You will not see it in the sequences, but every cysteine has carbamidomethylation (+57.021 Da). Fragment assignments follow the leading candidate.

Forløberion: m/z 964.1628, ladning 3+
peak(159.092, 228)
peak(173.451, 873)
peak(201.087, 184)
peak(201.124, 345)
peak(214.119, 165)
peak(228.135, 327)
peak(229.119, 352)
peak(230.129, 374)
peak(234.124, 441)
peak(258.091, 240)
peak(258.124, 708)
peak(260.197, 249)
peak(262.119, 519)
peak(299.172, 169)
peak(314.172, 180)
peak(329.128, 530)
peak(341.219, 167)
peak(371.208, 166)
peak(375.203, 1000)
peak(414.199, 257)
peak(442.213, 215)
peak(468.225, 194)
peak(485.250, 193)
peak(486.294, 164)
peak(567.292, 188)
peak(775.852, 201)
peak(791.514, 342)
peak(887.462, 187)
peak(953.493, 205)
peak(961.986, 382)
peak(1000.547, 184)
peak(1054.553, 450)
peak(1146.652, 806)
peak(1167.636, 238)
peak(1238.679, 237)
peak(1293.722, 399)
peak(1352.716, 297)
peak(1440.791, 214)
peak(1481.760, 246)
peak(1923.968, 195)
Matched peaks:
260.20: y2 +IK
1054.55: y9
1167.64: y10 +I
1238.68: y11 +A
1352.72: y12 +N
1481.76: y13 +E
961.99: y17++
258.12: b2 +WA
371.21: b3 +L
485.25: b4 +N
468.23: b4-NH3
567.29: b5-NH3
230.13: a2
299.17: int(ALN)
314.17: int(EAI)
329.13: int(APC)
414.20: int(NVEA)
442.21: int(IAPC)
159.09: imm(W)
Hits:
  WALNVEAIAPCALENAITNHEAELIK, 90%
Modified residues: only the fixed ones; Formula: C128H204N34O40S; Share of listed intensity explained: 42%; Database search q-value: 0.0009; Protein: Glutamate dehydrogenase (gluD, D5RE87); Organism: Fusobacterium nucleatum; Precursor neutral mass: 2889.467 Da; Peptide ends: one end was not made by the enzyme; Stretches of unproven order: W1-A2, V5-A9, P10-L13, T18-L24, I25-K26

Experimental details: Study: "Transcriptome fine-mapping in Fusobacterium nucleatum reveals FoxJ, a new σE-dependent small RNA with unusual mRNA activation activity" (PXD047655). Organism: Fusobacterium nucleatum subsp. nucleatum ATCC 23726. Digested with trypsin. Precursors were fragmented using HCD; instrument: Orbitrap Fusion.